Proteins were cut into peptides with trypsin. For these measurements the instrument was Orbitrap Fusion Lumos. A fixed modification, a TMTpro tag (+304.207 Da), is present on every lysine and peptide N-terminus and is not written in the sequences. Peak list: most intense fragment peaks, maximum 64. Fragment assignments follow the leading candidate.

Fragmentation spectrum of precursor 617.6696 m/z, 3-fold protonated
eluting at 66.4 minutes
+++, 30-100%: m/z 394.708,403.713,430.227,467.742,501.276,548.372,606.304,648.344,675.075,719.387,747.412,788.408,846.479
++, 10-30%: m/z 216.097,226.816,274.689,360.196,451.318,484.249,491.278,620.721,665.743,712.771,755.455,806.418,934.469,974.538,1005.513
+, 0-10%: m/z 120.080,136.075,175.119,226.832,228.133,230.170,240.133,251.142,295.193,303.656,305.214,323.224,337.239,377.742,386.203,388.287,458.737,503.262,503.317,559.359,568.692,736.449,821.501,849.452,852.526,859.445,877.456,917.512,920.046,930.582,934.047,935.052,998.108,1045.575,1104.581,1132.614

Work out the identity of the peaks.
m/z 175.119: y1 +R
m/z 501.276: y5
m/z 251.142: y5++
m/z 648.344: y6 +F
m/z 747.412: y7 +V
m/z 846.479: y8 +V
m/z 917.512: y9 +A
m/z 974.538: y10 +G
m/z 1045.575: y11 +A
m/z 1132.614: y12 +S
m/z 491.278: b2 +GE
m/z 606.304: b3 +D
m/z 719.387: b4 +I
m/z 806.418: b5 +S
m/z 877.456: b6 +A
m/z 934.469: b7 +G
m/z 1005.513: b8 +A
m/z 1104.581: b9 +V
m/z 484.249: y5-NH3
m/z 788.408: b5-H2O
m/z 859.445: b6-H2O
m/z 216.097: internal SAG
m/z 228.133: internal GAV
m/z 120.080: imm(F)
m/z 305.214: tag ion

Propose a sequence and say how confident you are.
GEDISAGAVVFPAGTR - 98%

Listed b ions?
b2, b3, b4, b5, b6, b7, b8 and b9.